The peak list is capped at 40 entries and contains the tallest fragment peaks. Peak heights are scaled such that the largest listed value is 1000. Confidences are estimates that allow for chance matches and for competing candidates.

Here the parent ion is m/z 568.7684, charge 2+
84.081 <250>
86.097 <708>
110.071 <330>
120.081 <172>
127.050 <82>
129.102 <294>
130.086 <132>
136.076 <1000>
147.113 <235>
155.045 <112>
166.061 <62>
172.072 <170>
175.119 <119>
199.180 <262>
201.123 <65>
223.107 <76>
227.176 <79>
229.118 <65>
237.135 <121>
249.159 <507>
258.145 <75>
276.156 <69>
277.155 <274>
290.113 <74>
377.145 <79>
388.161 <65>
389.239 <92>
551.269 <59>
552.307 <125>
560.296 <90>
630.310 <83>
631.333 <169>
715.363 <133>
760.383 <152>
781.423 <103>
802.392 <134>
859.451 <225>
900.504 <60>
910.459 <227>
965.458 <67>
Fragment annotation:
Imm-K-NH3: 84.081
Imm-L/I: 86.097
y1-H2O+: 129.102
y1-NH3+: 130.086
Imm-Y: 136.076
y1+: 147.113
b2-NH3+: 155.045
b2+: 172.072
int. YL-CO: 249.159
y2-H2O+: 258.145
y2+: 276.156
int. YL: 277.155
y3+: 389.239
y4+: 552.307
y5+: 715.363
y6+: 802.392
y7+: 965.458
Match: GNYSYYLEK, 99%
Elemental formula: C53H73N11O17
Calculated mass: 1135.5186 Da
Share of listed intensity explained: 61%
Cleavages seen: 7 of 8
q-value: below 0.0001

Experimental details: In terms of species, the sample is from Maribacter sp. MAR_2009_72. Sample conditions: strain: MAR_2009_72 (DSM 29384); material: cells; medium: HaHa_100V with 0.3 g/L casamino acids; treatment: galactose; dose: 2 g/L; time: harvest at OD600 0.25. enzyme=trypsin. Note that the data were acquired on Q Exactive HF with HCD fragmentation.